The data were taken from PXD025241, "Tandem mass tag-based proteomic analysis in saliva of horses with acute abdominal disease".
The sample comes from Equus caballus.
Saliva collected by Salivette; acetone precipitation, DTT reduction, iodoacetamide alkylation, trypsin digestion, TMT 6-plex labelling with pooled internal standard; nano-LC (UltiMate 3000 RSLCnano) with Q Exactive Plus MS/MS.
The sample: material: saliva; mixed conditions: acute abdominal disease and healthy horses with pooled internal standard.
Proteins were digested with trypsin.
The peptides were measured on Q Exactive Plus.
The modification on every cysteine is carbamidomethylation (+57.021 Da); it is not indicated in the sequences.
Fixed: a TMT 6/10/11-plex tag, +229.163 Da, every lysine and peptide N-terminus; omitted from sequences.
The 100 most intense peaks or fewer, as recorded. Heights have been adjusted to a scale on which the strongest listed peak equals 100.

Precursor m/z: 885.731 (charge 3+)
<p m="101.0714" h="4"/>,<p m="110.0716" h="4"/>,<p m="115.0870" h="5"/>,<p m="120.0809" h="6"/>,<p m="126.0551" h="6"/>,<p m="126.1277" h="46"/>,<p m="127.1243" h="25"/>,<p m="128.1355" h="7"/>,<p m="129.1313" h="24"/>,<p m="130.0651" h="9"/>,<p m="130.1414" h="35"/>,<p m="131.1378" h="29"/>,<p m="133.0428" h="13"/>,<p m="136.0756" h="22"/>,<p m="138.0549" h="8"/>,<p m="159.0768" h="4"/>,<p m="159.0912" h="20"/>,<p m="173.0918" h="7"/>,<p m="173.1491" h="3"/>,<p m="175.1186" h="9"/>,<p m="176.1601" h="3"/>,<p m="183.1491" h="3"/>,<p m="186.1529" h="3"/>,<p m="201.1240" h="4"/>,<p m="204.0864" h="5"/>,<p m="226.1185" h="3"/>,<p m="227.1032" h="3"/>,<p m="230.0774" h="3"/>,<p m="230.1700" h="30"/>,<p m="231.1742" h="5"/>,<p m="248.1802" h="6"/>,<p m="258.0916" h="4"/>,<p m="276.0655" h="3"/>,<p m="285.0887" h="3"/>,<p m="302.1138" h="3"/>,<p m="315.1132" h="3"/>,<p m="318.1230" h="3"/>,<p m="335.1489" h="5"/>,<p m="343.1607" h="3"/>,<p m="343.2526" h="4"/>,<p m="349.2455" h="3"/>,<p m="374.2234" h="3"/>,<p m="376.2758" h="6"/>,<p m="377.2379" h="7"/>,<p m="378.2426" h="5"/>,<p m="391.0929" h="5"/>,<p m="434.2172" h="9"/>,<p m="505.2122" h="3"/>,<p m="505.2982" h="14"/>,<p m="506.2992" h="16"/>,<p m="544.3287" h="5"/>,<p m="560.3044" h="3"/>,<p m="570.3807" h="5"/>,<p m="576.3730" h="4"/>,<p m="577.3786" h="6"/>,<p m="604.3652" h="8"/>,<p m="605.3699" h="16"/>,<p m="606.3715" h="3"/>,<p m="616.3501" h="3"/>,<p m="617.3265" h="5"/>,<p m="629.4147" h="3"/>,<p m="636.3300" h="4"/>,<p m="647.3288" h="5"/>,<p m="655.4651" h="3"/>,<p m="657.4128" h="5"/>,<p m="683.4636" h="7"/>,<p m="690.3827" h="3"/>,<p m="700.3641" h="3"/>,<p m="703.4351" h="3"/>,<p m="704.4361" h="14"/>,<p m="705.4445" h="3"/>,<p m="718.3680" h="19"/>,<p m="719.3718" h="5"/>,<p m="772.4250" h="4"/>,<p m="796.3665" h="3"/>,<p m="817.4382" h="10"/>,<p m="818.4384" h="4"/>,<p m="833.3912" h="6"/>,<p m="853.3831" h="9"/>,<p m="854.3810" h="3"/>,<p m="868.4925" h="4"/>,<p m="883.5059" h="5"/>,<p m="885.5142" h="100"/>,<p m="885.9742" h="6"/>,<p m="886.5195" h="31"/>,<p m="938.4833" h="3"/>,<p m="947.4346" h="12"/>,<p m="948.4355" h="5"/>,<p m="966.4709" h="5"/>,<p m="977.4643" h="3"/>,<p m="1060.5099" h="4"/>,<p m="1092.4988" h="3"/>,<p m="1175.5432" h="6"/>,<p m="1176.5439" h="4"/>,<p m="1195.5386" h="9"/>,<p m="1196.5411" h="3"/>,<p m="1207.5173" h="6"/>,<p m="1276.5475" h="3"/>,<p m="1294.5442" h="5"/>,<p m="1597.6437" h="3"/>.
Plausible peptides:
1. GSWGTVCDDSWDINDANVVCR (0.98)
Bond coverage: 17 of 20 | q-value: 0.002 | Neutral mass: 2654.171 Da | Stretches of unproven order: G1-S2, D15-A16, N17-V18
Peak assignments:
126.13 → tag reporter
130.14 → tag reporter
230.17 → intact tag
131.14 → tag reporter
127.12 → tag reporter
129.13 → tag reporter
159.09 → imm(W)
718.37 → b5
133.04 → imm(C(cam))
947.43 → y8
817.44 → b6
434.22 → y3
175.12 → y1
128.14 → tag reporter
1175.54 → y10
833.39 → y7
1207.52 → b9
335.15 → y2
1294.54 → b10
231.17 → intact tag 13C
617.33 → b4
719.37 → b5 13C
948.44 → y8 13C
647.33 → y5
391.09 → internal CDD
1176.54 → y10 13C
818.44 → b6 13C
1060.51 → y9
374.22 → b2
700.36 → b5-18
560.30 → b3
1276.55 → b10-18
1092.50 → b8
977.46 → b7
318.12 → y2-17
343.16 → internal DIN